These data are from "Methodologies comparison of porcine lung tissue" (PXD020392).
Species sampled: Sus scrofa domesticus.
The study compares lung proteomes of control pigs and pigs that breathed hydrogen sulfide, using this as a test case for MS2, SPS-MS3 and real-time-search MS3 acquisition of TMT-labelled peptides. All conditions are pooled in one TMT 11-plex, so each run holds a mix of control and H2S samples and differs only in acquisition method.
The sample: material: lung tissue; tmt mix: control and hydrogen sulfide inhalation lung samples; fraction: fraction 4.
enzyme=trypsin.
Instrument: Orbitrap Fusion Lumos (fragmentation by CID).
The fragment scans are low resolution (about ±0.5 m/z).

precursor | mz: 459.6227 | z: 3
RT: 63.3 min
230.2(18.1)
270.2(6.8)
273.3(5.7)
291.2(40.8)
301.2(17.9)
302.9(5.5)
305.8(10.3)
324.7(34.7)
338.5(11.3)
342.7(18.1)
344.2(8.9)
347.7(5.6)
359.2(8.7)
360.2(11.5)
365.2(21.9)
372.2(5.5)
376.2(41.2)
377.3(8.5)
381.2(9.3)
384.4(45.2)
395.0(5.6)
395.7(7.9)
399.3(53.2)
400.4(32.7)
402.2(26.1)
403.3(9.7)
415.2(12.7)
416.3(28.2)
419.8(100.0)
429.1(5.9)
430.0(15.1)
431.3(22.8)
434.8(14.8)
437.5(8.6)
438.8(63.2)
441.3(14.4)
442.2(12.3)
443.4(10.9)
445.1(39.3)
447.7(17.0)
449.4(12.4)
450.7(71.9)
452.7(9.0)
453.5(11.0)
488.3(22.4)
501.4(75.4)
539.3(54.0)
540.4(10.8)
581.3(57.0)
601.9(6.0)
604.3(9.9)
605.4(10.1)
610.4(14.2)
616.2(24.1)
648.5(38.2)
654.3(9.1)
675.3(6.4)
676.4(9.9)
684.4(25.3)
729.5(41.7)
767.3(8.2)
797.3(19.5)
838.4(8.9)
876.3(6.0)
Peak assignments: 376.2 -> y1; 610.4 -> y3; 305.8 -> y3(2+); 654.3 -> b4; 767.3 -> b5; 384.4 -> b5(2+); 501.4 -> b7(2+); 359.2 -> y1-NH3; 419.8 -> y5(2+) or b6(2+); 539.3 -> y2 or b3; 838.4 -> y5 or b6; 377.3 -> y1 M+1
ID: (+229.16)-LPVDIAYK(+229.16), fairly high, 90%
Mods: a TMT 6/10/11-plex tag on the N-terminus and a TMT 6/10/11-plex tag on K8
Formula: C60[13C]8H111N11[15N]2O16
Theoretical neutral mass: 1375.8481 Da
Backbone bonds with an ion: 3 of 7